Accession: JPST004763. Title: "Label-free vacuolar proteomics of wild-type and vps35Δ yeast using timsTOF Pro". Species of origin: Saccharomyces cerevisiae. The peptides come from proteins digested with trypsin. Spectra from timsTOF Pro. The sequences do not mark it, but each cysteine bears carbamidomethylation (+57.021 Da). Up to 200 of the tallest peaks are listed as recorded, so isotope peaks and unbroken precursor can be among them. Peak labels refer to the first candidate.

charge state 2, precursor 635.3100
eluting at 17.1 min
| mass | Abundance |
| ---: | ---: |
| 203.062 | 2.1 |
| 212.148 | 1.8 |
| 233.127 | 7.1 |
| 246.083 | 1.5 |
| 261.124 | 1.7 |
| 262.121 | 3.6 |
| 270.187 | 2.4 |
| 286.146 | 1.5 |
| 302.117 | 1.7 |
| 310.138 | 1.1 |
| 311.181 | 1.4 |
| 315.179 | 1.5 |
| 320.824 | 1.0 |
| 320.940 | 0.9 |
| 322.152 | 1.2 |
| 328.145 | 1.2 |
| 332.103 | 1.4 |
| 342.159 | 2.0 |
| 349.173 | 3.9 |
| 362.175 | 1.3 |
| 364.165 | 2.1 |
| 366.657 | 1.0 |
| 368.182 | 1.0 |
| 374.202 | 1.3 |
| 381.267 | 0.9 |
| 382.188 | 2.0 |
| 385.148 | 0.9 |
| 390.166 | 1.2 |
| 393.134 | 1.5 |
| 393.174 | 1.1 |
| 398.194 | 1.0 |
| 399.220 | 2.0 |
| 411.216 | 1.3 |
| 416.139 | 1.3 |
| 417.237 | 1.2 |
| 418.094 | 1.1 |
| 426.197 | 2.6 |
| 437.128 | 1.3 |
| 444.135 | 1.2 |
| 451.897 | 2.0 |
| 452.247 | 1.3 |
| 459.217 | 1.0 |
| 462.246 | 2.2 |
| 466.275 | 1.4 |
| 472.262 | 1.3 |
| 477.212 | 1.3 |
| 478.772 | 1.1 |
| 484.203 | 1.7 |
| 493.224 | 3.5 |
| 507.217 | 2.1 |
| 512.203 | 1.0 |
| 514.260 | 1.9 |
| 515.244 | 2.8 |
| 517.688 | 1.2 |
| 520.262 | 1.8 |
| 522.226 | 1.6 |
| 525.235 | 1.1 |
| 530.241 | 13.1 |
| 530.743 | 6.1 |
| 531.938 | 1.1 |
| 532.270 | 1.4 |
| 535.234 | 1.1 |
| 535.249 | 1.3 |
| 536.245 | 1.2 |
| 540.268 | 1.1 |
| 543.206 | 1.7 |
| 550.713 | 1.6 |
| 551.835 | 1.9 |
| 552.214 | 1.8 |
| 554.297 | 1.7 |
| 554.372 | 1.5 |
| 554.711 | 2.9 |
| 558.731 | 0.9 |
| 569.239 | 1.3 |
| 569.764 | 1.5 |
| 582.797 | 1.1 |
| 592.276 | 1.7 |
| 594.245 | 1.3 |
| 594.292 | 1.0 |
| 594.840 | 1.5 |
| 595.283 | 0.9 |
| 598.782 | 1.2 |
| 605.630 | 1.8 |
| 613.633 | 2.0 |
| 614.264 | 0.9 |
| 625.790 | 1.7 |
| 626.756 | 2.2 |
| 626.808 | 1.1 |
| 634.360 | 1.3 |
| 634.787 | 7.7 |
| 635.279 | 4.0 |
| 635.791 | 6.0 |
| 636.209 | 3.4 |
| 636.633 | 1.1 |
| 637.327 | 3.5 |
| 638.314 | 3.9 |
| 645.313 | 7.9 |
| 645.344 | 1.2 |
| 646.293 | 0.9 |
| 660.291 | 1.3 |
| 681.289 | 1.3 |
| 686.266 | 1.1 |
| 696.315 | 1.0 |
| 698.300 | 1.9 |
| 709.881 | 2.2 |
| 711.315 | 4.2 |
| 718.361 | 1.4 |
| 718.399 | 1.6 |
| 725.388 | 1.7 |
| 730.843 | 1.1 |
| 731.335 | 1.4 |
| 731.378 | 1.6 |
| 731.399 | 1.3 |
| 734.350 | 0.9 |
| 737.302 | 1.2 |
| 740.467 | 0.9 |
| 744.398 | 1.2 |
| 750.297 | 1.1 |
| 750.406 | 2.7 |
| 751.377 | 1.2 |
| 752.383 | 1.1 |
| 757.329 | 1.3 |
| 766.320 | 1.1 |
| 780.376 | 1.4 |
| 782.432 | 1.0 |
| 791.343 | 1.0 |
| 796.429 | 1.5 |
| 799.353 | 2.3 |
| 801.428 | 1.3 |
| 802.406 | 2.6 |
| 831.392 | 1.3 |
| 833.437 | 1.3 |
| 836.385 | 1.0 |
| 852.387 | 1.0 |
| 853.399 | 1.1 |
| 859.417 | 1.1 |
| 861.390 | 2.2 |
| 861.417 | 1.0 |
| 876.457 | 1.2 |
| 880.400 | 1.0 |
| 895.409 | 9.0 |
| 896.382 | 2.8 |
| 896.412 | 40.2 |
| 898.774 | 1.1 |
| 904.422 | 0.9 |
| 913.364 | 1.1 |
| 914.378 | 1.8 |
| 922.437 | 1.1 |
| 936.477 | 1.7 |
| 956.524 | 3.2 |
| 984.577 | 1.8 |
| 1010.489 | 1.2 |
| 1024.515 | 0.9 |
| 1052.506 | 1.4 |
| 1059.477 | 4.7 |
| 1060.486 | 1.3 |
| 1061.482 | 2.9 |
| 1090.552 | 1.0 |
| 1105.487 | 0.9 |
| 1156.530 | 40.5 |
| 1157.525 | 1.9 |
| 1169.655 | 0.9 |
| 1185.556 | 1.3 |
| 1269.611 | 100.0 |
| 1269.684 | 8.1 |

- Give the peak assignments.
  349.173 → y3
535.249 → y4
799.353 → y6
896.412 → y7
1059.477 → y8
530.241 → y8^2
1156.530 → y9
374.202 → b3
681.289 → y5-NH3
569.764 → y9-H2O^2
554.297 → b5-H2O
1105.487 → b9-H2O
1269.611 → parent
525.235 → internal YPTY
635.279 → internal PTYWS
530.743 → y8^2 M+1
1060.486 → y8 M+1
1157.525 → y9 M+1

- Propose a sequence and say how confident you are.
  LPYPTYWSDK - very strong

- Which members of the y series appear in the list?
  y3, y4, y6, y7, y8 and y9.

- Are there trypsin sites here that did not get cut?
  Missed cleavages: none.